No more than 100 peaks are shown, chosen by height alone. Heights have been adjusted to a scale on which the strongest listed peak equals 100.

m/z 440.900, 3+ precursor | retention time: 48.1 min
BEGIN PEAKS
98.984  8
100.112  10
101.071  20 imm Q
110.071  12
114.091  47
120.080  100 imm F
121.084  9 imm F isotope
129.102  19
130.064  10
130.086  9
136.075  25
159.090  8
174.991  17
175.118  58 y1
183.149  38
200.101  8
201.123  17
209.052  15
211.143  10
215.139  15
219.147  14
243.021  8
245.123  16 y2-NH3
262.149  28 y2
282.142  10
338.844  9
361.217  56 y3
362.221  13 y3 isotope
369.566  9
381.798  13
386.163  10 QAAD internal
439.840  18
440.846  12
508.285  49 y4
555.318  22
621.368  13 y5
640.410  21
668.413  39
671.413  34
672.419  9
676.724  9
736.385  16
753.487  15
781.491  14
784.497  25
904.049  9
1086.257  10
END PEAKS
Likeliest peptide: VSQQAADLFVSR (very strong, 99%)
Modifications: none
Chemical formula: C57H93N17O19
Monoisotopic mass: 1319.6834 Da
Explained intensity: 39%
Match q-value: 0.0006
Protein: DUF4340 domain-containing protein (NITMOv2_1172, A0A0K2G9H5)
Taxon: Nitrospira moscoviensis
Order not shown by the fragments: V1-D7

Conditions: Sampled organism(s): Nitrospira moscoviensis. Recorded for this sample: run type: fraction series; strain: M-1; genome: NZ_CP011801.1; material: cells; medium: NOB mineral salts medium with nitrite; setting: membrane bioreactor, steady state; extract: soluble protein fraction, high pH reversed-phase fractionated; fraction: high pH fraction 5. Digest: trypsin. Data were collected on Q Exactive.